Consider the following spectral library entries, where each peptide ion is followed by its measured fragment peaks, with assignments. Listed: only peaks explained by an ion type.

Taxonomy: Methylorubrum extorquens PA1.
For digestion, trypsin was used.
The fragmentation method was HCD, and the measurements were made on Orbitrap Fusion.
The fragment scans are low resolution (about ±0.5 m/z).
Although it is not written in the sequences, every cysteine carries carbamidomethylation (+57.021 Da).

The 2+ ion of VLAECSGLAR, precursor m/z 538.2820
175.2	4	y1
185.1	100	a2
213.2	58	b2
246.2	8	y2
284.2	13	b3
332.2	10	y6^2
359.3	4	y3
385.3	4	a4
396.8	4	y7^2
413.4	3	b4
416.3	16	y4
423.3	3	y8-H2O^2
432.3	8	y8^2
488.9	7	y9^2
503.4	21	y5
504.4	1	y5 M+1
663.5	51	y6
664.5	6	y6 M+1
792.5	35	y7
793.4	7	y7 M+1
863.6	97	y8
864.6	12	y8 M+1
976.7	8	y9
977.6	2	y9 M+1
Probability: 0.99